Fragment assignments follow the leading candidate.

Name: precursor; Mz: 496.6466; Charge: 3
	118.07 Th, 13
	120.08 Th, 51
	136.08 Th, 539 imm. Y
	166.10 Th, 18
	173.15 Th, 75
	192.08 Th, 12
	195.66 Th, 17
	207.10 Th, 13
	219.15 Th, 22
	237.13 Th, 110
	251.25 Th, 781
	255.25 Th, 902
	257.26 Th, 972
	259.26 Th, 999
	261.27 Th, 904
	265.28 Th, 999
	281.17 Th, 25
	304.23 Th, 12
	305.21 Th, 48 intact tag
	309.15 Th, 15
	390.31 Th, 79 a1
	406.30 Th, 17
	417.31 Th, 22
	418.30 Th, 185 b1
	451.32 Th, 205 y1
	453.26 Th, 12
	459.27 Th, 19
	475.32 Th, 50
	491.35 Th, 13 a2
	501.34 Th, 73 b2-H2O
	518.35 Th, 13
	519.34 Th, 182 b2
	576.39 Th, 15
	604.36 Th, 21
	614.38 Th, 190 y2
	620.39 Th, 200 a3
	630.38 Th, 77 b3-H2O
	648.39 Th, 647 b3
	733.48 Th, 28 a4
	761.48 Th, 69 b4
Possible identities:
1) (tmtpro)-ITELLYK(tmtpro) [near certain]
Mods: a TMTpro tag on the N-terminus and a TMTpro tag on K7 | Chemical formula: C58[13C]14H120N10[15N]4O18 | Calculated monoisotopic mass: 1486.9256 Da | Intensity explained: 29% | Backbone bonds with an ion: 6 of 6 | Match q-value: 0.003 | Neutral mass: 1486.918 Da

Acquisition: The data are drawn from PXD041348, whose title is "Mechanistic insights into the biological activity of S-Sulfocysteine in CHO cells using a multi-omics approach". Organism of origin: Cricetulus griseus. Sample conditions: run type: fraction series; strain: CHO-K1 GS; material: cells; extract: tryptic peptides, high pH reversed-phase fraction; fraction: fraction 4. Digestion of the proteins employed trypsin. Instrument: timsTOF Pro.